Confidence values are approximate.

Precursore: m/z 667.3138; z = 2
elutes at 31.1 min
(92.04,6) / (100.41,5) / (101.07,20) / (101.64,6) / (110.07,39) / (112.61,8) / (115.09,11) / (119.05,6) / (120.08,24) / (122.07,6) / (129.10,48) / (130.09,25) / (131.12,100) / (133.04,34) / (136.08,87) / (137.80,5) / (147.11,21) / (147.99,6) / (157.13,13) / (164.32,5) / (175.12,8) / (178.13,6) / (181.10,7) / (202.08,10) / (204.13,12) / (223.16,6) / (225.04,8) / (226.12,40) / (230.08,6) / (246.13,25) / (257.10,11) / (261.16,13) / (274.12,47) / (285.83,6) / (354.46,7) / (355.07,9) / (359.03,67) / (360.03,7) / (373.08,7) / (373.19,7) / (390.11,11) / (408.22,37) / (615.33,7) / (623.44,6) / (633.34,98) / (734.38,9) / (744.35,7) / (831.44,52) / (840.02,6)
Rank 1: LC[Carbamidomethyl]N[Deamidated]NPTPQFGGK [toss-up] / LC[Carbamidomethyl]NN[Deamidated]PTPQFGGK [toss-up]
Too few site-determining ions to place the modification firmly.
Taxon: Homo sapiens | Precursor neutral mass: 1332.613 Da
Marked peaks under the best match: {"101.07": "Imm-Q", "120.08": "Imm-F", "129.10": "y(1)-H2O", "130.09": "y(1)-NH3", "133.04": "Imm-C(cam)", "147.11": "y(1)", "204.13": "y(2)", "246.13": "a(2)", "261.16": "y(3)", "274.12": "b(2)", "373.19": "internal PQF", "390.11": "internal C[Carbamidomethyl]N[Deamidated]N", "408.22": "y(4)", "633.34": "y(6)", "734.38": "y(7)", "831.44": "y(8)"}

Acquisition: Organism: Homo sapiens. Conditions of this sample: health: Merkel cell carcinoma; material: extracellular vesicles (exosomes) from cell culture; strain: MCC26. Digestion of the proteins employed trypsin. Precursor fragmentation: HCD.